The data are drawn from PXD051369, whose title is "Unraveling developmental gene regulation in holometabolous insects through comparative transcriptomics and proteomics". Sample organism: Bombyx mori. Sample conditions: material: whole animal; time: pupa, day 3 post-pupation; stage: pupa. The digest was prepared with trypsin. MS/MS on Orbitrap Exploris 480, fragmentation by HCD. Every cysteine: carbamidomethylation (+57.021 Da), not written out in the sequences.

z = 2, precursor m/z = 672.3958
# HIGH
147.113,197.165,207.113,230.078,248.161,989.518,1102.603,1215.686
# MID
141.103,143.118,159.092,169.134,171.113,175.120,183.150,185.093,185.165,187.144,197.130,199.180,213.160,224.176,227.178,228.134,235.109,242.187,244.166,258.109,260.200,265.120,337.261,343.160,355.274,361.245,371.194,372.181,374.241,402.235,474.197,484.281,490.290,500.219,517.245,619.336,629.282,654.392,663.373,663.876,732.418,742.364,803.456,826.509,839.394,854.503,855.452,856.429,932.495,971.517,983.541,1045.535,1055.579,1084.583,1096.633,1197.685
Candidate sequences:
1) KLLGEALEELTK [almost certain]
Monoisotopic mass: 1342.7708 Da | Share of listed intensity explained: 59% | Bond coverage: 11 of 11 | Protein match: Renin receptor (101742360, A0A8R2DM78) | Position in protein: 230-241 | Observed mass: 1342.777 Da
Matched peaks: y1 (147.113), y2 (248.161), y3 (361.245), y4 (490.290), y5 (619.336), y6 (732.418), y7 (803.456), y7^2 (402.235), y8 (932.495), y9 (989.518), y10 (1102.603), y11 (1215.686), b2 (242.187), b3 (355.274), b8 (854.503), b9 (983.541), b10 (1096.633), b11 (1197.685), y9-18 (971.517), y10-18 (1084.583), b2-18 (224.176), b3-18 (337.261), a8 (826.509), precursor-17^2 (663.876), int. LG-28 (143.118), int. LG (171.113), int. LL-28 (199.180), int. LL (227.178), int. GEA (258.109), int. LGEA (371.194), int. LEE (372.181)